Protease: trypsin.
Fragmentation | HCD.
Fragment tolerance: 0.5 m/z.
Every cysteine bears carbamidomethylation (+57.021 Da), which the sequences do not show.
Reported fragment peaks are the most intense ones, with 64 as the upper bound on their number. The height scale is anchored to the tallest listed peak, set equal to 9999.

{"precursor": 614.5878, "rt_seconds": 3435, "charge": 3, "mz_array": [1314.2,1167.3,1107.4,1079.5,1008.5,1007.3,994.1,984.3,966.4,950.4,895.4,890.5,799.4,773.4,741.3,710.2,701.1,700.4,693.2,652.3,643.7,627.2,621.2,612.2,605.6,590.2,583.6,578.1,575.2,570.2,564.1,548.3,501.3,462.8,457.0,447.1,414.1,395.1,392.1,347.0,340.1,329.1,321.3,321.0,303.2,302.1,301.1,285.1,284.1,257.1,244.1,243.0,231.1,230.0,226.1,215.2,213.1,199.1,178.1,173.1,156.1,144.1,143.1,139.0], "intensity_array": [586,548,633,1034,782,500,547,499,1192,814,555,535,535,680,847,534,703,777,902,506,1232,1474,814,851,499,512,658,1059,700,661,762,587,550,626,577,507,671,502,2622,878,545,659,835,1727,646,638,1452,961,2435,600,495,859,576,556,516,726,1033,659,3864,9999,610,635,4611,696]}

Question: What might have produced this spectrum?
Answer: CCAADDKEGCFLLEGP (secure)

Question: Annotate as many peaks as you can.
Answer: y2 (173.1) | y3-H2O (284.1) | b2 (321.0) | b6++ (347.0) | b3 (392.1) | b5 (578.1) | b6 (693.2) | b8 (950.4) | b9 (1007.3) | b10 (1167.3)

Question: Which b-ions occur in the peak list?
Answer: b2, b3, b5, b6, b8, b9 and b10.